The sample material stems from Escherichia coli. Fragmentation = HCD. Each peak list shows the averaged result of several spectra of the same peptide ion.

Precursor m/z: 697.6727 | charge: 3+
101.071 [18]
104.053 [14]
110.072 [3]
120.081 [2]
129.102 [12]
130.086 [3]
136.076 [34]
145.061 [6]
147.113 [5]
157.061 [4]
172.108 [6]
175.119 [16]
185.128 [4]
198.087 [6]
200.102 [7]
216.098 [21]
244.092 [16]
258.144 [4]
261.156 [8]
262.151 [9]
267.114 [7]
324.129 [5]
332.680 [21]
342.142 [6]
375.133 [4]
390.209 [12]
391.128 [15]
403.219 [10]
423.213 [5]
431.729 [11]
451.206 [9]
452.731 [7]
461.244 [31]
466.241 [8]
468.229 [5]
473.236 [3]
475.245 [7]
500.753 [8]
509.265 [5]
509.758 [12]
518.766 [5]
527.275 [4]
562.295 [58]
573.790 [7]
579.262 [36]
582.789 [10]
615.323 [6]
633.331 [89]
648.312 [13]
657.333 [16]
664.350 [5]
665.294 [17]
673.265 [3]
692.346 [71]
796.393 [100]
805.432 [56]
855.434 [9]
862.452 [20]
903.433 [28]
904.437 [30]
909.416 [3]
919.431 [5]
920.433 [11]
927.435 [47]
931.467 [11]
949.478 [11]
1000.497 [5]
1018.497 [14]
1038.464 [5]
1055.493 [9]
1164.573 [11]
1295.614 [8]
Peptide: AANH(cam)QIIGSSQMYATAQSR (low, 55%); else (cam)-AANHQIIGSSQMYATAQSR (low, 45%)
Protein: UPF0339 protein YegP (yegP, P76402)
Position in protein: 72-90
Taxon: Escherichia coli
Peak annotations (first sequence): 796.393 is y7, 633.331 is y6, 692.346 is b6, 562.295 is y5, 805.432 is b7, 927.435 is y8, 579.262 is b5, 136.076 is imm Y, 461.244 is y4, 216.098 is int SQ, 862.452 is b8, 101.071 is imm Q, 175.119 is y1, 104.053 is imm M, 1018.497 is b10-H2O, 648.312 is b12(2+), 390.209 is y3, 509.758 is b10-H2O(2+), 931.467 is b9-H2O, 431.729 is b8(2+), 1164.573 is b11, 949.478 is b9, 403.219 is b7(2+), 582.789 is b11(2+), 451.206 is b4, 1055.493 is y9, 262.151 is y2, 466.241 is b9-H2O(2+), 1295.614 is b12, 475.245 is b9(2+), 573.790 is b11-H2O(2+), 200.102 is int AQ, 145.061 is int GS, 615.323 is y6-H2O, 198.087 is int SQ-H2O, 172.108 is int AQ-CO, 518.766 is b10(2+), 1038.464 is y9-NH3, 664.350 is a6, 423.213 is b8-NH3(2+), 258.144 is int IGS, 909.416 is y8-H2O, 110.072 is imm H